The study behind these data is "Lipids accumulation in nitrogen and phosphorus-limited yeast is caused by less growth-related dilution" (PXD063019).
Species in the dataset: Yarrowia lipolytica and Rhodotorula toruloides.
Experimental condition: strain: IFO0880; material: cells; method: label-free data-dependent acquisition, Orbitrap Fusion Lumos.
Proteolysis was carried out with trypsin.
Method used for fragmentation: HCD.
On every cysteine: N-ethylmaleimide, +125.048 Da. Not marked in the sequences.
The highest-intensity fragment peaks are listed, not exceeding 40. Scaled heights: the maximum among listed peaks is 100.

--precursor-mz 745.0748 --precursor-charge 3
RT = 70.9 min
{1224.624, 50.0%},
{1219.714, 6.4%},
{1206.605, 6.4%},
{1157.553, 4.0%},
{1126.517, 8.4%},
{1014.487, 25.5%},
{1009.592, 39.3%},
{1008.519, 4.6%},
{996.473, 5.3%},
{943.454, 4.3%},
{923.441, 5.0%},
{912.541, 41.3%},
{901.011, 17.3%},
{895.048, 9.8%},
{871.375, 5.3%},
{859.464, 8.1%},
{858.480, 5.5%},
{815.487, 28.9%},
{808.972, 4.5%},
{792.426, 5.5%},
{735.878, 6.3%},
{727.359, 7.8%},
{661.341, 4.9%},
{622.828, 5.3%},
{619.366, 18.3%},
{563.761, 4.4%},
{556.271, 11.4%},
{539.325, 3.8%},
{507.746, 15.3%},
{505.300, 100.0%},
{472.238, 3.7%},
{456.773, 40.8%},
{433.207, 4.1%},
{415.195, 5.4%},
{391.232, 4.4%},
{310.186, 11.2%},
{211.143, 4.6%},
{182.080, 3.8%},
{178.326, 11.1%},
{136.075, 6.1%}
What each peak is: 211.143 -> internal-PL | 310.186 -> y5^2 | 391.232 -> internal-PPPV | 415.195 -> b4-H2O | 433.207 -> b4 | 456.773 -> y8^2 | 505.300 -> y9^2 | 619.366 -> y5 | 808.972 -> y15^2 | 815.487 -> y7 | 901.011 -> y17^2 | 912.541 -> y8 | 943.454 -> b9 | 996.473 -> b10-H2O | 1009.592 -> y9 | 1014.487 -> b10 | 1206.605 -> b12-H2O | 1224.624 -> b12
Potential peptides:
#1 SPTFPSPTQAPLPPPVPPIHR (90%)
Modified residues: none
Formula: C105H161N27O27
Theoretical neutral mass: 2232.2055 Da
Precursor mass error: -1.3 ppm
Matched intensity: 74%
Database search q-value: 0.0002
Protein: PIN domain-containing protein (FGENESH: predicted gene_3.568, A0A0K3CGD3)
Location: 247-267
Taxon: Rhodotorula toruloides
Order not fixed by the main ion series: S1-F4, P5-S6, P7-Q9, P11-L12, P15-V16, P17-R21